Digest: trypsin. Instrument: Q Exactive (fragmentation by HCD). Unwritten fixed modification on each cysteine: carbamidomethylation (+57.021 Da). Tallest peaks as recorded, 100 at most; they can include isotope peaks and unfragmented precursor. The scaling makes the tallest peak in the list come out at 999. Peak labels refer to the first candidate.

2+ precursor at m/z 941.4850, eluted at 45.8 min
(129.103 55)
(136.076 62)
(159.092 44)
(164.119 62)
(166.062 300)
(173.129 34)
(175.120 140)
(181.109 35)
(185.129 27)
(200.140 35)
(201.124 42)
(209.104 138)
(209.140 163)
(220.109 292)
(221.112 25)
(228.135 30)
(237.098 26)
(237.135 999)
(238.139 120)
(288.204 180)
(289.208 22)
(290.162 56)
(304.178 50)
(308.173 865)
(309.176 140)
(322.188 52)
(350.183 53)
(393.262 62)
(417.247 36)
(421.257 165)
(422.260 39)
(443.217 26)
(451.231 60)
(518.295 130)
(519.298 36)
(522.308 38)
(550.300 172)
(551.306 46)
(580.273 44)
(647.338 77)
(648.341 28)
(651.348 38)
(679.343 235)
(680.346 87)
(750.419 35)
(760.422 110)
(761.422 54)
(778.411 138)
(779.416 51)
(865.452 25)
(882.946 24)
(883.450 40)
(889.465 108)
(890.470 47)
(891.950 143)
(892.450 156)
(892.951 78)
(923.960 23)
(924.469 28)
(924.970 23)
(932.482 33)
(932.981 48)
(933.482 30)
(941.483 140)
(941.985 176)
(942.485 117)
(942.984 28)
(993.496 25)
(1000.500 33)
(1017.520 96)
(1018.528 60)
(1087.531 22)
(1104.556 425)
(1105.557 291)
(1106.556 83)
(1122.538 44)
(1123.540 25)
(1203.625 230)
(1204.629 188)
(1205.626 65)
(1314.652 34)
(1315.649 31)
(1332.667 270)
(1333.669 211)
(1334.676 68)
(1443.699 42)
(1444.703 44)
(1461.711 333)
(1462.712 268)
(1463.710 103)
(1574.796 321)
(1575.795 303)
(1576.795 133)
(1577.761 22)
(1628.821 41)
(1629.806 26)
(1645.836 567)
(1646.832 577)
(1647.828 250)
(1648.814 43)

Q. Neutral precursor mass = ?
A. (m/z − 1.00728) × 2 = 1880.955 Da.

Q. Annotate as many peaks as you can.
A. y1 = 175.120 | y2 = 288.204 | y3 = 417.247 | y4 = 518.295 | y5 = 647.338 | y6 = 760.422 | y7 = 889.465 | y8 = 1017.520 | y9 = 1104.556 | y10 = 1203.625 | y11 = 1332.667 | y12 = 1461.711 | y13 = 1574.796 | y14 = 1645.836 | y15++ = 891.950 | b2 = 237.135 | b3 = 308.173 | b4 = 421.257 | b5 = 550.300 | b6 = 679.343 | b7 = 778.411 | b8 = 865.452 | b9 = 993.496 | b10 = 1122.538 | y8-NH3 = 1000.500 | y9-NH3 = 1087.531 | y11-H2O = 1314.652 | y12-H2O = 1443.699 | y15-H2O++ = 882.946 | b3-H2O = 290.162 | a2 = 209.140 | a4 = 393.262 | a5 = 522.308 | a6 = 651.348 | a7 = 750.419 | precursor-H2O++ = 932.482 | precursor++ = 941.483 | internal-HA-CO = 181.109 | internal-AL = 185.129 | internal-HA = 209.104 | internal-HAL = 322.188 | internal-ALEQ[Deamidated] = 443.217 | internal-HALE = 451.231 | b2 isotope = 238.139 | y2 isotope = 289.208 | b3 isotope = 309.176 | b4 isotope = 422.260 | y4 isotope = 519.298 | b5 isotope = 551.306 | y5 isotope = 648.341 | b6 isotope = 680.346 | y6 isotope = 761.422 | b7 isotope = 779.416 | y15-H2O++ isotope = 883.450 | y7 isotope = 890.470 | y15++ isotope = 892.450 | y15++ 2nd isotope = 892.951 | precursor-H2O++ isotope = 932.981 | precursor-H2O++ 2nd isotope = 933.482 | precursor++ isotope = 941.985 | precursor++ 2nd isotope = 942.485 | precursor++ 3rd isotope = 942.984 | y8 isotope = 1018.528 | y9 isotope = 1105.557 | y9 2nd isotope = 1106.556 | b10 isotope = 1123.540 | y10 isotope = 1204.629 | y10 2nd isotope = 1205.626 | y11-H2O isotope = 1315.649 | y11 isotope = 1333.669 | y11 2nd isotope = 1334.676 | y12-H2O isotope = 1444.703 | y12 isotope = 1462.712 | y12 2nd isotope = 1463.710 | y13 isotope = 1575.795 | y13 2nd isotope = 1576.795 | y14 isotope = 1646.832 | y14 2nd isotope = 1647.828

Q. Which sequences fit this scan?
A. VHALEQ[Deamidated]VSQELETQ[Deamidated]LR (very strong, 99%)

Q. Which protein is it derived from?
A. Phakinin (BFSP2, Q13515), residues 122 to 137.

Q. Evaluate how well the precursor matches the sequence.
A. The mass error is +4.0 ppm, as the calculated m/z is 941.4813.

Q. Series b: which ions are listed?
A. b2, b3, b4, b5, b6, b7, b8, b9 and b10.

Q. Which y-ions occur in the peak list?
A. y1, y2, y3, y4, y5, y6, y7, y8, y9, y10, y11, y12, y13, y14 and y15.